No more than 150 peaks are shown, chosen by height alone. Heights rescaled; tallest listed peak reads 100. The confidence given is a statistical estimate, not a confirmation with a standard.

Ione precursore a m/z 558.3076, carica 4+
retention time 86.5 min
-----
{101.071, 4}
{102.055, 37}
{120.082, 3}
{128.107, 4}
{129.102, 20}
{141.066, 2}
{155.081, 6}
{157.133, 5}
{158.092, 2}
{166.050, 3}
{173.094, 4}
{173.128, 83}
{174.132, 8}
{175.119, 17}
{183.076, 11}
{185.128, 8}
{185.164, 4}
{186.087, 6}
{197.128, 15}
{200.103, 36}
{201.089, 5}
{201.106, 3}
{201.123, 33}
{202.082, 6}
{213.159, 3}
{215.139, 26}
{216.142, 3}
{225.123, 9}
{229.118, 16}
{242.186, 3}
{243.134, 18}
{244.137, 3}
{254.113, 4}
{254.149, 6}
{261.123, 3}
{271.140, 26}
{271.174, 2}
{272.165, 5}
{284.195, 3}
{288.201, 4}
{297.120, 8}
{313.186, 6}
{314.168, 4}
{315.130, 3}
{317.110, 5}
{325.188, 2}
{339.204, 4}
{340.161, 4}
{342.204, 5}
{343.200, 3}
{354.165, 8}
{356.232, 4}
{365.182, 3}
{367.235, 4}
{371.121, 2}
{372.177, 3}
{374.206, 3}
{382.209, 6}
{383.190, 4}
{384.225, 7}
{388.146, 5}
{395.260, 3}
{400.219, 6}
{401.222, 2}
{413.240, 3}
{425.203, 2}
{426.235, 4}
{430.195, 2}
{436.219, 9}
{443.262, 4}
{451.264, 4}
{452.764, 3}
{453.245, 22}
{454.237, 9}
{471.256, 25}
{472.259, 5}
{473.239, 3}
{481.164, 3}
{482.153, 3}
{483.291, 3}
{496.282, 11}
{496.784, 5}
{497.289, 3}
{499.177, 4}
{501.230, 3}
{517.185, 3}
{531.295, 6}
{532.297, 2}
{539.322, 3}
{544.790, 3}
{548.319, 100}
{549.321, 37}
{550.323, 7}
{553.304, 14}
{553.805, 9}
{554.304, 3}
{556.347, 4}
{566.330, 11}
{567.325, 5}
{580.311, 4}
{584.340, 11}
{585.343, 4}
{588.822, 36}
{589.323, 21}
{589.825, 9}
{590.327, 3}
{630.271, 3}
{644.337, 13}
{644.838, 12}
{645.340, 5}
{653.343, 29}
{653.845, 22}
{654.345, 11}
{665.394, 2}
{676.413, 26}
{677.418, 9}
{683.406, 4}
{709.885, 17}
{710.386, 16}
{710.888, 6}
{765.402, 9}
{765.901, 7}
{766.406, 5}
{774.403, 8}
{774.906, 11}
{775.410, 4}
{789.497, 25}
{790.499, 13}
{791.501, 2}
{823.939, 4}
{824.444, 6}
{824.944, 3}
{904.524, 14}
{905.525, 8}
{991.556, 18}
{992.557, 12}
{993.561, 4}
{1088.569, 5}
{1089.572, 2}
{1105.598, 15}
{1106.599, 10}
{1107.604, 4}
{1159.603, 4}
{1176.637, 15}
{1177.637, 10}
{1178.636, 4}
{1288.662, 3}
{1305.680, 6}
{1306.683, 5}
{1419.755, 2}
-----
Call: SIAQALVELEANSDLKPYLR
Chance of being right: 0.99
Modifications: none; Calculated mass: 2229.2005 Da; Cleavages seen: 17 of 19; Residues whose order the peaks leave open: S1-I2, A3-Q4
Peak annotations: 101.07 -> Q immonium | 102.06 -> E immonium | 157.13 -> internal-IA-CO | 158.09 -> y1-NH3 | 173.09 -> internal-EA-CO | 173.13 -> a2 | 174.13 -> a2+i | 175.12 -> y1 | 183.08 -> internal-EA-H2O | 185.13 -> internal-IA | 185.16 -> internal-LV-CO | 186.09 -> internal-AN | 200.10 -> internal-AQ | 201.09 -> internal-EA | 201.11 -> internal-AQ+i | 201.12 -> b2 | 202.08 -> internal-NS | 213.16 -> internal-LV | 215.14 -> internal-EL-CO | 216.14 -> internal-EL-CO+i | 225.12 -> internal-EL-H2O | 229.12 -> internal-VE | 242.19 -> internal-LK | 243.13 -> internal-EL | 244.14 -> internal-EL+i | 254.15 -> b3-H2O | 261.12 -> internal-PY | 271.14 -> internal-AQA | 271.17 -> y2-NH3 | 284.20 -> internal-ALV | 288.20 -> y2 | 297.12 -> internal-EAN-H2O | 313.19 -> internal-IAQ | 314.17 -> internal-LEA | 315.13 -> internal-EAN | 317.11 -> internal-NSD | 342.20 -> internal-LVE | 354.17 -> internal-ELE-H2O | 372.18 -> internal-ELE | 374.21 -> internal-PYL | 382.21 -> b4-H2O | 383.19 -> b4-NH3 | 384.23 -> internal-IAQA | 388.15 -> internal-ANSD | 400.22 -> b4 | 401.22 -> b4+i | 413.24 -> internal-ALVE | 430.20 -> internal-NSDL | 443.26 -> a5 | 451.26 -> y3 | 452.76 -> y7(2+) | 453.25 -> b5-H2O | 471.26 -> b5 | 472.26 -> b5+i | 496.28 -> y8(2+) | 496.78 -> y8(2+)+i | 497.29 -> y8(2+)+2i | 531.30 -> y4-NH3 | 532.30 -> y4-NH3+i | 544.79 -> y9-NH3(2+) | 548.32 -> y4 | 549.32 -> y4+i | 550.32 -> y4+2i | 553.30 -> y9(2+) | 553.81 -> y9(2+)+i | 554.30 -> y9(2+)+2i | 556.35 -> a6 | 566.33 -> b6-H2O | 580.31 -> y10-NH3(2+) | 584.34 -> b6 | 585.34 -> b6+i | 588.82 -> y10(2+) | 589.32 -> y10(2+)+i | 589.83 -> y10(2+)+2i | 590.33 -> y10(2+)+3i | 644.34 -> y11-H2O(2+) | 644.84 -> y11-H2O(2+)+i | 645.34 -> y11-H2O(2+)+2i | 653.34 -> y11(2+) | 653.85 -> y11(2+)+i | 654.35 -> y11(2+)+2i | 665.39 -> b7-H2O | 676.41 -> y5 | 677.42 -> y5+i | 683.41 -> b7 | 709.89 -> y12(2+) | 710.39 -> y12(2+)+i | 710.89 -> y12(2+)+2i | 765.40 -> y13-H2O(2+) | 765.90 -> y13-H2O(2+)+i | 766.41 -> y13-H2O(2+)+2i | 774.40 -> y13(2+) | 774.91 -> y13(2+)+i | 775.41 -> y13(2+)+2i | 789.50 -> y6 | 790.50 -> y6+i | 791.50 -> y6+2i | 823.94 -> y14(2+) | 824.44 -> y14(2+)+i | 824.94 -> y14(2+)+2i | 904.52 -> y7 | 905.53 -> y7+i | 991.56 -> y8 | 992.56 -> y8+i | 993.56 -> y8+2i | 1088.57 -> y9-NH3 | 1089.57 -> y9-NH3+i | 1105.60 -> y9 | 1106.60 -> y9+i | 1107.60 -> y9+2i | 1159.60 -> y10-NH3 | 1176.64 -> y10 | 1177.64 -> y10+i | 1178.64 -> y10+2i | 1288.66 -> y11-NH3 | 1305.68 -> y11 | 1306.68 -> y11+i

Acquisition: The sample under study is from Drosophila melanogaster. For digestion, trypsin was used. These are HCD spectra acquired on Q Exactive.